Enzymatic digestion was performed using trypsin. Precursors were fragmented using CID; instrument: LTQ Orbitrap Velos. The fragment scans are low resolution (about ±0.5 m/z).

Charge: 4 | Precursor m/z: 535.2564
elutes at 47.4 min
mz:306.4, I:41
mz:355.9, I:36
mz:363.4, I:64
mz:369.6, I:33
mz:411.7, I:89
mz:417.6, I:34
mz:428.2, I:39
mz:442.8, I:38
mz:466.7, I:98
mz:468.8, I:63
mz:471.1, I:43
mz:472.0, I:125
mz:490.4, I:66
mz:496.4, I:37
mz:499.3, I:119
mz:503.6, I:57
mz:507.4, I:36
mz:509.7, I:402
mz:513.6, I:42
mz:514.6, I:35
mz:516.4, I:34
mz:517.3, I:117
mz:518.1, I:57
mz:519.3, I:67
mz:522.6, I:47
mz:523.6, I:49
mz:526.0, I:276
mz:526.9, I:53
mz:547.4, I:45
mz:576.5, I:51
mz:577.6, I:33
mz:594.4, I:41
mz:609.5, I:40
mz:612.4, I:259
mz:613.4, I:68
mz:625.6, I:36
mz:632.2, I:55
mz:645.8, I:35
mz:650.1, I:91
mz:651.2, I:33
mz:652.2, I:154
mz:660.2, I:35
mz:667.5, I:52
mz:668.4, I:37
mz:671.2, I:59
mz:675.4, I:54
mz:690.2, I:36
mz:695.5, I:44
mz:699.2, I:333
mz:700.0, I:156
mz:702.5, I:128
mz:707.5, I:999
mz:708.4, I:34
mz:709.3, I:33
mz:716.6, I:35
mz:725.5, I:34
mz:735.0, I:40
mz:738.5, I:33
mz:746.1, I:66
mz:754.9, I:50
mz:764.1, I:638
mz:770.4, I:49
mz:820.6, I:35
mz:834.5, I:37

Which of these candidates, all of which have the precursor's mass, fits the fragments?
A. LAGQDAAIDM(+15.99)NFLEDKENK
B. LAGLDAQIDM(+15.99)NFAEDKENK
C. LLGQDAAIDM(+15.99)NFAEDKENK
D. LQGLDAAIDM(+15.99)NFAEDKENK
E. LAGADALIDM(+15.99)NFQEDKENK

Answer: E

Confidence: almost certain
Peak identities: b9-H2O++ 411.7, b5 428.2, y11+++ 472.0, b6 499.3, y12+++ 509.7, b7 612.4, b7 isotope 613.4, y10++ 650.1, y17+++ 652.2, y11++ 707.5, b8 725.5, y12++ 764.1